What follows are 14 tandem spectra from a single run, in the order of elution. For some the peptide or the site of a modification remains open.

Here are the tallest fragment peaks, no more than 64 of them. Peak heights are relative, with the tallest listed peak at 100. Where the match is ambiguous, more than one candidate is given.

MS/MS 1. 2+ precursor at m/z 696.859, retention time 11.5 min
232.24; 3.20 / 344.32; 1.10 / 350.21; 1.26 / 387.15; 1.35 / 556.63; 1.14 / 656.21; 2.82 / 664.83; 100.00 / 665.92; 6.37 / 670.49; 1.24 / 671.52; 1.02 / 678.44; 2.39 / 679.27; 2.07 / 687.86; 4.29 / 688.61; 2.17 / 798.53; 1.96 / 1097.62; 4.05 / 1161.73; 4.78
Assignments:
232.24 y2 +GR
344.32 b1 +(tmt)-N
798.53 b6
1161.73 b9 +TM(ox)D
687.86 prec-H2O++
Candidate peptides:
- (tmt)-NAGGK(ac)VTM(ox)DGR, 90%
Intensity explained: 11%; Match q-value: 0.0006; Organism: Homo sapiens; Measured neutral mass: 1391.703 Da

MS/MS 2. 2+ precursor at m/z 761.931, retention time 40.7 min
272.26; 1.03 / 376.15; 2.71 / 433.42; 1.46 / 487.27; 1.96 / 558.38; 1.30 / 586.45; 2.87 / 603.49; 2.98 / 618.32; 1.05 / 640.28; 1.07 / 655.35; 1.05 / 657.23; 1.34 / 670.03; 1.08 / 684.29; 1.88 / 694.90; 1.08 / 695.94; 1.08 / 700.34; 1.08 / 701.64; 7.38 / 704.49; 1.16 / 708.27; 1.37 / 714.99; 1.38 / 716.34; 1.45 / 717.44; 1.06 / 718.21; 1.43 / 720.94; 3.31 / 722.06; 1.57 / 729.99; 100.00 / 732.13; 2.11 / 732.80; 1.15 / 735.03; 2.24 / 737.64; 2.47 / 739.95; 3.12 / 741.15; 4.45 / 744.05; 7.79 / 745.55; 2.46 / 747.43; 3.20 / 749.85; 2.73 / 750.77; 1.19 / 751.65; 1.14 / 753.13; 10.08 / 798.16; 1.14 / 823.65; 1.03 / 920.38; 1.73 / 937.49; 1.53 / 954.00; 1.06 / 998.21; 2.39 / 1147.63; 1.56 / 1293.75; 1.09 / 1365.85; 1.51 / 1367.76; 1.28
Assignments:
376.15 y1 +K(tmt)
586.45 b3 +(tmt)-SK(ac)V
1147.63 b8
747.43 y4-H2O
753.13 prec-H2O++
Candidate peptides:
- (tmt)-SK(ac)VGDM(ox)LEK(tmt), 90%
Intensity explained: 10%; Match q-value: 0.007; Organism: Homo sapiens; Measured neutral mass: 1521.847 Da

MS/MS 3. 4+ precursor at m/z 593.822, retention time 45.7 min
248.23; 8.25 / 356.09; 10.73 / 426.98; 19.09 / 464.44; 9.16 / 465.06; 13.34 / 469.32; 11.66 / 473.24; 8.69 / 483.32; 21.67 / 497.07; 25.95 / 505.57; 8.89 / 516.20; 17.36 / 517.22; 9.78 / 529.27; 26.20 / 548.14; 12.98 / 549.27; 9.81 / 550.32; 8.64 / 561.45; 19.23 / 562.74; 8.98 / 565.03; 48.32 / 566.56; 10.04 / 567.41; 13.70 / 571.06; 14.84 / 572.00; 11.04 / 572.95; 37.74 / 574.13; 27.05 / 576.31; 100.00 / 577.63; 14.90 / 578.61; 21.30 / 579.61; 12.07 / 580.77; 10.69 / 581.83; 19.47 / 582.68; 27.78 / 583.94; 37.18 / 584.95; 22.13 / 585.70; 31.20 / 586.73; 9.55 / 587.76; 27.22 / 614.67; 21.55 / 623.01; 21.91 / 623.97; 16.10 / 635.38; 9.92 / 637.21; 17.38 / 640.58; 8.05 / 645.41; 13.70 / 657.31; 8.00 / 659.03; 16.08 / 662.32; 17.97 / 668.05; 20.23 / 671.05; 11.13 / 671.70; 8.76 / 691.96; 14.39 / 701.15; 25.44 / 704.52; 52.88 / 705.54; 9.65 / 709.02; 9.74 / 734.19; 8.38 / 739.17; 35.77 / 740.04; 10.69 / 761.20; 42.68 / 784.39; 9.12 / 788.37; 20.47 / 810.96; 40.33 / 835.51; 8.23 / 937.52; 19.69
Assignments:
788.37 y6
623.01 y10++
704.52 y11++ +Y
761.20 y12++ +I
426.98 b6++
565.03 b8++ +IY
671.70 b10++ +VN
835.51 b6-NH3
483.32 b2-NH3 or b7++
Candidate peptides:
- (tmt)-RNPGVVIYVNSRPC(cam)C(cam)VPR, 99%
Intensity explained: 20%; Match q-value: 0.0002; Organism: Homo sapiens; Measured neutral mass: 2371.259 Da

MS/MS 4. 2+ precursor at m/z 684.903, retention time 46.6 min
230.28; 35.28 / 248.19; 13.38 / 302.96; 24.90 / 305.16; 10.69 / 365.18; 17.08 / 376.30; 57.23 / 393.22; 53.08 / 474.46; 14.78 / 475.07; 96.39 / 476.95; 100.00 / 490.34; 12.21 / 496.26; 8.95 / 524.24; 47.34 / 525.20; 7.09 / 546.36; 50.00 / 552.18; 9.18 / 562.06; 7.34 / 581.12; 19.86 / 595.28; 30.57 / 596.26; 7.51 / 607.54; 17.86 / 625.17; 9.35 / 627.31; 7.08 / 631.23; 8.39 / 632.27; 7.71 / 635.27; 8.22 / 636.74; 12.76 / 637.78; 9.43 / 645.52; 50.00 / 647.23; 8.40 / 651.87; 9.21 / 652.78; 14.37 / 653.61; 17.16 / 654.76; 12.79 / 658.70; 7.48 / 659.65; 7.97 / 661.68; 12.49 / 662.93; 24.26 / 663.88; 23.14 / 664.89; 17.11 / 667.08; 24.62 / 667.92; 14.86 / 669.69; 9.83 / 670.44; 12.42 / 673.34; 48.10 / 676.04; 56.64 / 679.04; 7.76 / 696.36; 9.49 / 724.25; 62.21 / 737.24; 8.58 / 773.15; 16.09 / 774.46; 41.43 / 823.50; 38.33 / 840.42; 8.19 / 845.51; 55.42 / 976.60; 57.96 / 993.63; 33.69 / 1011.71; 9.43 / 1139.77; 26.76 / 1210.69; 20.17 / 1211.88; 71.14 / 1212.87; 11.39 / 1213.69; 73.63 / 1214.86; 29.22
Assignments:
376.30 y1 +K(tmt)
546.36 y2 +K(ac)
645.52 y3 +V
774.46 y4 +E
845.51 y5 +A
976.60 y6 +M
393.22 b1 +(tmt)-Y
524.24 b2 +M
595.28 b3 +A
724.25 b4 +E
823.50 b5 +V
993.63 b6 +K(ac)
627.31 y3-H2O
365.18 a1
496.26 a2
696.36 a4
676.04 prec-H2O++
525.20 b2 isotope
596.26 b3 isotope
Candidate peptides:
- (tmt)-YMAEVK(ac)K(tmt), 99%
Intensity explained: 42%; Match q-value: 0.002; Organism: Homo sapiens; Measured neutral mass: 1367.791 Da

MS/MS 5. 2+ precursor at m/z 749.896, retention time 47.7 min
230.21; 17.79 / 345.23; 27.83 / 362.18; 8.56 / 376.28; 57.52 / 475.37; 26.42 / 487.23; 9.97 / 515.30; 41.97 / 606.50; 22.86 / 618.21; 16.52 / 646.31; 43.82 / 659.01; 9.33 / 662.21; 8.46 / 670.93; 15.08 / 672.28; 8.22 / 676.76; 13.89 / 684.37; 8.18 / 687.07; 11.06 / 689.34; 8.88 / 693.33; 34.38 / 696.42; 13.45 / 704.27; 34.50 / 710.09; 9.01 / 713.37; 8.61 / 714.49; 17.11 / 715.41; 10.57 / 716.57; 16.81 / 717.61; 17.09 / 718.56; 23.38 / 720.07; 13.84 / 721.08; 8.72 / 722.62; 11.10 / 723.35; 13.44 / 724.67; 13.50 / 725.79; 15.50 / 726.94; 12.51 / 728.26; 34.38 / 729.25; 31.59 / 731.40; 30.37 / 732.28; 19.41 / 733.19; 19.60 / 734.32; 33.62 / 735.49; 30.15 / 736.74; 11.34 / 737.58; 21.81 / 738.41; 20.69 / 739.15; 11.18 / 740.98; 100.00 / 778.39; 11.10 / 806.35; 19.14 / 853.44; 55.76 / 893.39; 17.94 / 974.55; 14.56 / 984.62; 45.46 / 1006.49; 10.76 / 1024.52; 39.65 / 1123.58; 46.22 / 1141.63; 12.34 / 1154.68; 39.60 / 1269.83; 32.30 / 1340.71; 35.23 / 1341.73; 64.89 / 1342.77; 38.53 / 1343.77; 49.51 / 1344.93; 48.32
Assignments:
376.28 y1 +K(tmt)
475.37 y2 +V
606.50 y3 +M
693.33 y4 +S
853.44 y5 +C(cam)
984.62 y6 +M
1154.68 y7 +K(ac)
345.23 b1 +(tmt)-D
515.30 b2 +K(ac)
646.31 b3 +M
806.35 b4 +C(cam)
893.39 b5 +S
1024.52 b6 +M
1123.58 b7 +V
1006.49 b6-H2O
487.23 a2
778.39 a4
740.98 prec-H2O++
Candidate peptides:
- (tmt)-DK(ac)MC(cam)SMVK(tmt), 99%
Intensity explained: 41%; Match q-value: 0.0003; Organism: Homo sapiens; Measured neutral mass: 1497.777 Da

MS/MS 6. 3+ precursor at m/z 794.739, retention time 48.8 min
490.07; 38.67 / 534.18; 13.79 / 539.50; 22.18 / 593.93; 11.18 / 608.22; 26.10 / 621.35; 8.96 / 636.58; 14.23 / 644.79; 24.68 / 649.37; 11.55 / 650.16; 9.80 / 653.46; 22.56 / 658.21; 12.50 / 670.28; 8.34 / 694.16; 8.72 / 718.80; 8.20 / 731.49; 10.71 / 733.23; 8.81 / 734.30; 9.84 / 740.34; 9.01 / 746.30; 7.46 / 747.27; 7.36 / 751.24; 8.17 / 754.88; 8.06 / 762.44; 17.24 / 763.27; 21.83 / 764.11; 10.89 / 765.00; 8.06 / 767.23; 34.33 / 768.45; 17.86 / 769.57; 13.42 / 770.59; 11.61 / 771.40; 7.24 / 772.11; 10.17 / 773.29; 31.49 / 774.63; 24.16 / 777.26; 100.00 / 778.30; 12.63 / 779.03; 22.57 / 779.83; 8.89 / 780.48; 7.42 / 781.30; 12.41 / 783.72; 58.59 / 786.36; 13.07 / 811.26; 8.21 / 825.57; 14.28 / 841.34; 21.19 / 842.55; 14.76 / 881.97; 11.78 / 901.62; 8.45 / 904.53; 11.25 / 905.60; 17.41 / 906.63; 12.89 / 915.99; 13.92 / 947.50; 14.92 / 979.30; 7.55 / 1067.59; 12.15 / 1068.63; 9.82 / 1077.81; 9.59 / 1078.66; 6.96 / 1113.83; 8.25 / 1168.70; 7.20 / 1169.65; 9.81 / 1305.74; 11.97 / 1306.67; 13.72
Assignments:
621.35 y6
734.30 y7 +I
904.53 y9 +GL
1067.59 y10 +Y
534.18 y10++
1168.70 y11 +T
1305.74 y12 +H
653.46 y12++
841.34 b5
539.50 b7++ +HV
490.07 y5 or b6++
1068.63 y10 isotope
Candidate peptides:
- (tmt)-ELMTHHVHTYGLIMGGSNR, 99%
Intensity explained: 19%; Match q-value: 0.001; Organism: Homo sapiens; Measured neutral mass: 2381.195 Da

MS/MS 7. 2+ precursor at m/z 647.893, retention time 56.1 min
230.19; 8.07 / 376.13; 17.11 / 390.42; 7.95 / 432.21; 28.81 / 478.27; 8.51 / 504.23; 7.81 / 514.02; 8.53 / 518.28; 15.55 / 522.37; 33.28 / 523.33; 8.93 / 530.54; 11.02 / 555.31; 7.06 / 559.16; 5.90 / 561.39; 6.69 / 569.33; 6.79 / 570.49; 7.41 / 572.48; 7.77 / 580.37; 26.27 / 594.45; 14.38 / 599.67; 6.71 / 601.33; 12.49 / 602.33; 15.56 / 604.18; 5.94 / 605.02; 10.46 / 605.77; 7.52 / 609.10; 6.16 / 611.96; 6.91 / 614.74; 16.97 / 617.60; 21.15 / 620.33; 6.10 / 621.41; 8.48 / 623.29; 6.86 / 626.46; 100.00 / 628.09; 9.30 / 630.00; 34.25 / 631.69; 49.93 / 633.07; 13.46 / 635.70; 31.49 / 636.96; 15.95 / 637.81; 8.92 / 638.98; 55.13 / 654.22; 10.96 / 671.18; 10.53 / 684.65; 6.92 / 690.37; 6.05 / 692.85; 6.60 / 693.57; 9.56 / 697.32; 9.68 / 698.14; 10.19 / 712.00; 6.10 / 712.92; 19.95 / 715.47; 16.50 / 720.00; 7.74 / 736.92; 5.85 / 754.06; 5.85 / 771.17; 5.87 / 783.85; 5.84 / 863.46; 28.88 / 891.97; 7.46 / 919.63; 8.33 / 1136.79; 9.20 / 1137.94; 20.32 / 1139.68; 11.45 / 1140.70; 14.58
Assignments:
376.13 y1 +K(tmt)
523.33 y2 +F
580.37 y3 +G
693.57 y4 +L
863.46 y5 +K(ac)
432.21 b2 +(tmt)-SD
602.33 b3 +K(ac)
715.47 b4 +L
919.63 b6 +GF
697.32 b4-H2O
638.98 prec-H2O++
Candidate peptides:
- (tmt)-SDK(ac)LGFK(tmt), 98%
Intensity explained: 24%; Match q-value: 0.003; Organism: Homo sapiens; Measured neutral mass: 1293.771 Da

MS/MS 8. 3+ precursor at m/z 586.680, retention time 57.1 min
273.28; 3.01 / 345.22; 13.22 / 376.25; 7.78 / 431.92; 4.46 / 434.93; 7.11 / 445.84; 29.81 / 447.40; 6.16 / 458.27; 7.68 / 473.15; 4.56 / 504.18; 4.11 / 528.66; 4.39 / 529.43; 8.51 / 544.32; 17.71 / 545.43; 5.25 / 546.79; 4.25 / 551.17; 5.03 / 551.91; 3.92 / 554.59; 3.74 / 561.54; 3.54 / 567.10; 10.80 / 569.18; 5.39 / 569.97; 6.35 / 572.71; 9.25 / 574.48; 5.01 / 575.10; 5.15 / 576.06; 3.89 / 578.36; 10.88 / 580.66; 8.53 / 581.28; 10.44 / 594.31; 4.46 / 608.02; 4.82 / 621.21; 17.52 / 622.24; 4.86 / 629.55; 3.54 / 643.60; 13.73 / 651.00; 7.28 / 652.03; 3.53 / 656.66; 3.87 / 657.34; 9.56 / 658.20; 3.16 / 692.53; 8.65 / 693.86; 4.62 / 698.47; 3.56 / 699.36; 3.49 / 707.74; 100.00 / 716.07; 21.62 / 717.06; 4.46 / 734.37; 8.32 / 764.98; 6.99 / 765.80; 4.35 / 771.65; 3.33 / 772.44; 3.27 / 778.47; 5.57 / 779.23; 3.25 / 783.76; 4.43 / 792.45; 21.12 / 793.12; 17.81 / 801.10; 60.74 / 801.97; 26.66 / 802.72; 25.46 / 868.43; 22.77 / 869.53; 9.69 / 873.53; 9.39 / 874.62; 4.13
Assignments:
345.22 y2 +K(ac)R
473.15 y3 +Q
544.32 y4 +A
657.34 y5 +I
868.43 y7 +PN
651.00 y10++ +YIR
458.27 b2 +(tmt)-DL
621.21 b3 +Y
734.37 b4 +I
445.84 b5++ +R
643.60 b9++
792.45 b11++ +QK(ac)
873.53 b5-NH3
707.74 y11++ or b10++
580.66 prec-H2O+++
545.43 y4 isotope
622.24 b3 isotope
658.20 y5 isotope
869.53 y7 isotope
874.62 b5-NH3 isotope
Candidate peptides:
- (tmt)-DLYIRPNIAQK(ac)R, 99%
Intensity explained: 47%; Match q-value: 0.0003; Organism: Homo sapiens; Measured neutral mass: 1757.018 Da

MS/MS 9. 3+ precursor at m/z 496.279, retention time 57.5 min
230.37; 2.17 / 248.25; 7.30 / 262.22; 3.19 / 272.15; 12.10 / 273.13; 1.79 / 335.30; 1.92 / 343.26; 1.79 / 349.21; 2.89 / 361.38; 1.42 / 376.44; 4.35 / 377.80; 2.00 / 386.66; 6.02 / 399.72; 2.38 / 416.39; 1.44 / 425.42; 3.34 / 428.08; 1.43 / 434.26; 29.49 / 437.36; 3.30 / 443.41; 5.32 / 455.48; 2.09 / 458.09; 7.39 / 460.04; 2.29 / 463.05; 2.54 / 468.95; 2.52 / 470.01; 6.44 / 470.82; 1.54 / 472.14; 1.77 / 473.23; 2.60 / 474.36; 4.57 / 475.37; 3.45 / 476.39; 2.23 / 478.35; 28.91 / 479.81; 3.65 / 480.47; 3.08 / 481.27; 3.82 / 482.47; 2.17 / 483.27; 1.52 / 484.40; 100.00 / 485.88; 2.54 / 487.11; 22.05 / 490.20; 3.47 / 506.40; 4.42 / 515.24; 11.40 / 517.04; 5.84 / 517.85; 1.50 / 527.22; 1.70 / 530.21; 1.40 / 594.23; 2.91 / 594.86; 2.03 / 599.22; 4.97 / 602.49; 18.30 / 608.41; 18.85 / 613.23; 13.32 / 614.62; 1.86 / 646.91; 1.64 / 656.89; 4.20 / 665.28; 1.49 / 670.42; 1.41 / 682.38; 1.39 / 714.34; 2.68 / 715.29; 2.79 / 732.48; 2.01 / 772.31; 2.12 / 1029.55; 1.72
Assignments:
272.15 y2 +PR
458.09 y3 +W
602.49 y5 +SG
772.31 y6 +K(ac)
386.66 y6++
437.36 y7++ +T
715.29 b5
443.41 b6++ +K(ac)
487.11 b7++ +S
608.41 b9++ +GW
656.89 b10++ +P
434.26 b6-H2O++
515.24 y4 or b8++
Candidate peptides:
- (tmt)-LPSSTK(ac)SGWPR, 99%
Intensity explained: 35%; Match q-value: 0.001; Organism: Homo sapiens; Measured neutral mass: 1485.815 Da

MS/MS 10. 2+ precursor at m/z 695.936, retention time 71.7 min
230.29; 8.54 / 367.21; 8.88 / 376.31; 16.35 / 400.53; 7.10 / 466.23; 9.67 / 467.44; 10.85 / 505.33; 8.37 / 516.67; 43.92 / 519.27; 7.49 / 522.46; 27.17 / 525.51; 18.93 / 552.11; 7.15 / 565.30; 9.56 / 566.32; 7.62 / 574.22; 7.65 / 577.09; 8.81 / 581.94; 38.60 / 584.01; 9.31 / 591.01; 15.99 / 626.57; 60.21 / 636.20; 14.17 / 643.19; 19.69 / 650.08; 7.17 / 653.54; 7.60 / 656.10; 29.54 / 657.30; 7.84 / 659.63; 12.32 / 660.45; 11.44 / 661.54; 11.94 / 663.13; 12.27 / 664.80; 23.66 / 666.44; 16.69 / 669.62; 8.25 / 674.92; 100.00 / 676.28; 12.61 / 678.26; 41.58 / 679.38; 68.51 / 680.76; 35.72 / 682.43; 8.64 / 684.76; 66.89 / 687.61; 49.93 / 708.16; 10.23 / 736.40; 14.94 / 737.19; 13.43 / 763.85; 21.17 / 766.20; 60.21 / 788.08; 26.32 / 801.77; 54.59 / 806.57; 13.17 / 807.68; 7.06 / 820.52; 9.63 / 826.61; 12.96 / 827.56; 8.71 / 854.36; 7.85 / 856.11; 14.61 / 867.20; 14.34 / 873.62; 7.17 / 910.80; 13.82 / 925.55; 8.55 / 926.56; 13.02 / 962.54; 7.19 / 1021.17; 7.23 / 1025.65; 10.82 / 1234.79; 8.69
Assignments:
376.31 y1 +K(tmt)
679.38 y4 +GFV
826.61 y5 +F
925.55 y6 +V
367.21 b1 +(tmt)-H
466.23 b2 +V
565.30 b3 +V
827.56 y5 isotope
Candidate peptides:
- (tmt)-HVVFGFVK(tmt), 90%
Intensity explained: 11%; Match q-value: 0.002; Organism: Homo sapiens; Measured neutral mass: 1389.857 Da

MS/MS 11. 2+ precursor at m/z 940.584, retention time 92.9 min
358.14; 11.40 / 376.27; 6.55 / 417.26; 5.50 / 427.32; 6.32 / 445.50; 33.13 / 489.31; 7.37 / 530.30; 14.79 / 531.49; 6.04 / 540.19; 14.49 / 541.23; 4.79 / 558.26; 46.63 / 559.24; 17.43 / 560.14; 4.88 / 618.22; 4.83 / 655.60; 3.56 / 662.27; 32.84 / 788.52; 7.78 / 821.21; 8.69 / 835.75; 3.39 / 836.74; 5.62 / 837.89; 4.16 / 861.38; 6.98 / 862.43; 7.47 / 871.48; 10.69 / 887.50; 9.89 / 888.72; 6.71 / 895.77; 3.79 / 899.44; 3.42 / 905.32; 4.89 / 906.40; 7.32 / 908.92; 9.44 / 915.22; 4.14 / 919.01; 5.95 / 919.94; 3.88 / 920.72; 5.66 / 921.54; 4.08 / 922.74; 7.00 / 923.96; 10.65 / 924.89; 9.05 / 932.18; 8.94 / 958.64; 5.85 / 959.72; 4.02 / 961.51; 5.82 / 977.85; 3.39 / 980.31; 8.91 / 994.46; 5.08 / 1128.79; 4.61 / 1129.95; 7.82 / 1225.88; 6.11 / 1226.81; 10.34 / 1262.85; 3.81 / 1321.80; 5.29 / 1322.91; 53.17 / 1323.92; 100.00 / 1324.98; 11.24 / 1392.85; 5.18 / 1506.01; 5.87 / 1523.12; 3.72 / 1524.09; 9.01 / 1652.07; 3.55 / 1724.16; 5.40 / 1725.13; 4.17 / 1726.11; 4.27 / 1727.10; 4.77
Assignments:
376.27 y1 +K(tmt)
489.31 y2 +L
618.22 y3 +E
788.52 y4 +K(ac)
887.50 y5 +V
958.64 y6 +A
1128.79 y8 +GL
1225.88 y9 +P
1322.91 y10 +P
662.27 y10++
358.14 b1 +(tmt)-Q
558.26 b3 +SL
1262.85 b10
427.32 b2-H2O
540.19 b3-H2O
417.26 a2
530.30 a3
559.24 b3 isotope
959.72 y6 isotope
Candidate peptides:
- (tmt)-QSLPPGLAVK(ac)ELK(tmt), 99%
Intensity explained: 40%; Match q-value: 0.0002; Organism: Homo sapiens; Measured neutral mass: 1879.153 Da

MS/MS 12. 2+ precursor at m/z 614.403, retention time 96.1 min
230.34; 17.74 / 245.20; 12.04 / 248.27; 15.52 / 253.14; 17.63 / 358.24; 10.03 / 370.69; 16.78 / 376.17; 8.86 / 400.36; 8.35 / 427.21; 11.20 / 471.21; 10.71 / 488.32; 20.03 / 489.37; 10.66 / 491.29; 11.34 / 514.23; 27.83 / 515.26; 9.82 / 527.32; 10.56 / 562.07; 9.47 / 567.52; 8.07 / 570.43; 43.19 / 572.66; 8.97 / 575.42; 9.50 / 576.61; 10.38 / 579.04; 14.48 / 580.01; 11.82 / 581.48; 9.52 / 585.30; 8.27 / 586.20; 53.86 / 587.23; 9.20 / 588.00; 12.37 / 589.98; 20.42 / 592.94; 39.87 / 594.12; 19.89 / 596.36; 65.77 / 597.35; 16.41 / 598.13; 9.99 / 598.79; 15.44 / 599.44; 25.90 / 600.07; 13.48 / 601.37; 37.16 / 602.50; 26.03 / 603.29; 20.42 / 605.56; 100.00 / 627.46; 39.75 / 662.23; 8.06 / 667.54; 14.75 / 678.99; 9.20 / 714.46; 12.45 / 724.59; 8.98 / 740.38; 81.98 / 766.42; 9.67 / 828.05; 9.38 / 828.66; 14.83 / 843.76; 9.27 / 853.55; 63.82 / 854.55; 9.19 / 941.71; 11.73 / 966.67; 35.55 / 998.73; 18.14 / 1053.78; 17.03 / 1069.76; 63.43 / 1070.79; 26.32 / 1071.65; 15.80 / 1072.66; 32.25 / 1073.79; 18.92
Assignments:
488.32 y4
601.37 y5 +I
714.46 y6 +I
828.66 y7 +N
941.71 y8 +L
400.36 b2 +(tmt)-GL
514.23 b3 +N
627.46 b4 +I
740.38 b5 +I
853.55 b6 +L
966.67 b7 +I
1053.78 b8 +S
358.24 y3-NH3 or y6++
471.21 y4-NH3 or y8++
605.56 prec-H2O++
515.26 b3 isotope
854.55 b6 isotope
Candidate peptides:
- (tmt)-GLNIILISR, 99%
Intensity explained: 37%; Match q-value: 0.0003; Organism: Homo sapiens; Measured neutral mass: 1226.791 Da

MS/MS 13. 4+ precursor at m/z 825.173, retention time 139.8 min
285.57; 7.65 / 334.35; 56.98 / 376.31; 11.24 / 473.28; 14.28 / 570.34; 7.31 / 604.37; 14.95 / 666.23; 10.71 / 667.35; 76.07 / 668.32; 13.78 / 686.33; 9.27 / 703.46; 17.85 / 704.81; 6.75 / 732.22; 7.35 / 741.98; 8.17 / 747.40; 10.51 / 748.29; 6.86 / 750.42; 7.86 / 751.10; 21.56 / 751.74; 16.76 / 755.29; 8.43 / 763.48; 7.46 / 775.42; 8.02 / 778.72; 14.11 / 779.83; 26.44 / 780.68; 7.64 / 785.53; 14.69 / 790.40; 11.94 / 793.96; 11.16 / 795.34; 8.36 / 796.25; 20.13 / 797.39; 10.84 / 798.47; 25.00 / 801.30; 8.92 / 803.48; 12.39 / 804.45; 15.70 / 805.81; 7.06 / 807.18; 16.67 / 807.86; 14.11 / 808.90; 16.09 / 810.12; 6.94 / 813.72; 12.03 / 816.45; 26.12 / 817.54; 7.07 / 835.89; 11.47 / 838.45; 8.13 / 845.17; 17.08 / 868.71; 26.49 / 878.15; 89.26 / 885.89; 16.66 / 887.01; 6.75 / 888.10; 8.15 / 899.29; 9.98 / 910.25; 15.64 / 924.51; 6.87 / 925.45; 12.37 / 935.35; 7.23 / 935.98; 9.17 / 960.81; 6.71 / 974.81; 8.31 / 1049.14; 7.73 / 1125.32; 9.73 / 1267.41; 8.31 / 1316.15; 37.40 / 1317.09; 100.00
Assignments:
376.31 y1 +K(tmt)
473.28 y2 +P
570.34 y3 +P
285.57 y3++
667.35 y4 +P
334.35 y4++
750.42 b10++
807.86 b11++ +D
888.10 b12++ +C(cam)
1316.15 b19++
668.32 y4 isotope
Candidate peptides:
- (tmt)-TYPVQEYFLEDC(cam)IQMTHFVPPPK(tmt), 60%
- none of these, 40%
Measured neutral mass: 3296.663 Da

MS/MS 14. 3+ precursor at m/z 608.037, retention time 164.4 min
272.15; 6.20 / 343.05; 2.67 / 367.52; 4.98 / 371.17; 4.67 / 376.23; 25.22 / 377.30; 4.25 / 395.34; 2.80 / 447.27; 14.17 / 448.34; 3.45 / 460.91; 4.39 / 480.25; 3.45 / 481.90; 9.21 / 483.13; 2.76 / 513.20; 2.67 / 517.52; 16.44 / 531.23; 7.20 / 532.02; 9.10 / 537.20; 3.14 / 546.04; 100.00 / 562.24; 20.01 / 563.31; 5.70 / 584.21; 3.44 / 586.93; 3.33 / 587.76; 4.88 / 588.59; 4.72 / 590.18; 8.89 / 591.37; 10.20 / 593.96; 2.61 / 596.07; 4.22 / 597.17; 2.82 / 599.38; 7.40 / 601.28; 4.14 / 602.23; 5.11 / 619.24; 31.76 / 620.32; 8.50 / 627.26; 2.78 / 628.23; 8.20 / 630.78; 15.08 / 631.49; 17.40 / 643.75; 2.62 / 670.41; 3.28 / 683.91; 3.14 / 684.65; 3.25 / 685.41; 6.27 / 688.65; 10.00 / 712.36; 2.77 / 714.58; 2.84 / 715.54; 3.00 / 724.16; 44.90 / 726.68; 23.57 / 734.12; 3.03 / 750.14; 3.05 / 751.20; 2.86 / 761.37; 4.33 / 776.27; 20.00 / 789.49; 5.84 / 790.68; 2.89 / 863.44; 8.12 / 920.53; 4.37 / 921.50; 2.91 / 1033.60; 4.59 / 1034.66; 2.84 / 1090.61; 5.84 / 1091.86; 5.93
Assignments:
376.23 y1 +K(tmt)
447.27 y2 +A
562.24 y3 +D
619.24 y4 +G
789.49 y6 +GL
395.34 y6++
480.25 y8++ +GL
863.44 b5
920.53 b6 +G
1033.60 b7 +L
517.52 b7++
1090.61 b8 +G
546.04 b8++
630.78 b10++ +LG
688.65 b11++ +D
724.16 b12++ +A
601.28 y4-H2O
377.30 y1 isotope
448.34 y2 isotope
563.31 y3 isotope
620.32 y4 isotope
790.68 y6 isotope
921.50 b6 isotope
1034.66 b7 isotope
Candidate peptides:
- (tmt)-MLYLIGLGLGDAK(tmt), 99%
Intensity explained: 60%; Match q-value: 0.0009; Organism: Homo sapiens; Measured neutral mass: 1821.089 Da

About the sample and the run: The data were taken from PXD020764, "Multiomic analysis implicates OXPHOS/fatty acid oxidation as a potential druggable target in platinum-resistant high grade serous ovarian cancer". Material from Homo sapiens was analysed. The sample: material: cells; health: high grade serous ovarian cancer; extract: acetyl-lysine peptide enrichment (acetylome); multiplexed conditions: cell line pairs (platinum-sensitive and resistant), carboplatin 8 h, 24 h or vehicle, plus bridge channel. The proteins were cleaved with trypsin. How were the spectra acquired? On Orbitrap Fusion, using CID. MS2 resolution: low (0.5 m/z tolerance).